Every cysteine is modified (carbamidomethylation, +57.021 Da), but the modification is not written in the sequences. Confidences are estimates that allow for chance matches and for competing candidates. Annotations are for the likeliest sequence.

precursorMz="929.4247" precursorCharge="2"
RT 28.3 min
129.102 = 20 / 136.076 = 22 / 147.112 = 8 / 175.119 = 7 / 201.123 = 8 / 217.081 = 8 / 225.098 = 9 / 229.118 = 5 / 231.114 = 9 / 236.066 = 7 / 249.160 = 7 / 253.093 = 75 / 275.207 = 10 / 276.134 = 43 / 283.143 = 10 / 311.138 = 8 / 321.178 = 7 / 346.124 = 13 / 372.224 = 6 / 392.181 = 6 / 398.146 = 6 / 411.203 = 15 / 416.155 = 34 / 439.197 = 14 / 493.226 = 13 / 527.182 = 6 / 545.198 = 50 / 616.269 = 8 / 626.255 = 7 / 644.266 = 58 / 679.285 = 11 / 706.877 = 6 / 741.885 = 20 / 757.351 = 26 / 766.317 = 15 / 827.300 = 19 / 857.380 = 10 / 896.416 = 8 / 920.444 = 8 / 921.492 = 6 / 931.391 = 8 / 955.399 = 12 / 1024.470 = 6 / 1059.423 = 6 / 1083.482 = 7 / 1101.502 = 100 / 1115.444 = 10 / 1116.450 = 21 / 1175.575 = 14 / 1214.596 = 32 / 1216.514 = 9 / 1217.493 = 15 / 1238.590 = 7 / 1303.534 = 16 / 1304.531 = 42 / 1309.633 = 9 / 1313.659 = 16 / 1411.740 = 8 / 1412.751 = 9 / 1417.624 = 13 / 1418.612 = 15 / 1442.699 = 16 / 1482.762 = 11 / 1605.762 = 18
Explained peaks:
- y1 +K, 147.112
- y2 +K, 275.207
- y7, 857.380
- y9 +PF, 1101.502
- y10 +I, 1214.596
- y11 +V, 1313.659
- y12 +E, 1442.699
- y13 +Y, 1605.762
- b2 +DH, 253.093
- b3 +Y, 416.155
- b4 +E, 545.198
- b5 +V, 644.266
- b6 +I, 757.351
- y1-H2O, 129.102
- y3-H2O, 372.224
- y9-H2O, 1083.482
- b3-H2O, 398.146
- b4-H2O, 527.182
- b5-H2O, 626.255
- a2, 225.098
- a5, 616.269
- int EV-CO, 201.123
- int EV, 229.118
- int YEV, 392.181
- Y immonium, 136.076
Likeliest peptide: DHYEVIPFSCGYDKK (99%)
Modifications: only the fixed ones
Theoretical neutral mass: 1856.8403 Da
Mass error: -3.0 ppm
Share of listed intensity explained: 54%
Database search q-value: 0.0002
Precursor neutral mass: 1856.835 Da
Another precursor seems to contribute: GAFYISTGEYSGEGDSSK (2+, m/z 927.91): b3 276.134, y3 321.178, b4 439.197, y5 493.226, y7 679.285, y8 766.317, y11 1115.444, y13 1303.534

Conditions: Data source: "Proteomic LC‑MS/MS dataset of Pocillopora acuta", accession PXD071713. This sample is of Pocillopora acuta origin. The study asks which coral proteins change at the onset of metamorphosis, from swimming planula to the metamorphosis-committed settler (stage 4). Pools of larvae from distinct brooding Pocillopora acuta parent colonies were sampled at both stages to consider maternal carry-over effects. Conditions of this sample: material: whole larvae (pool of 10); time: stage 4 settler. Digestion: trypsin. Fragmentation by HCD; spectra measured on Q Exactive HF.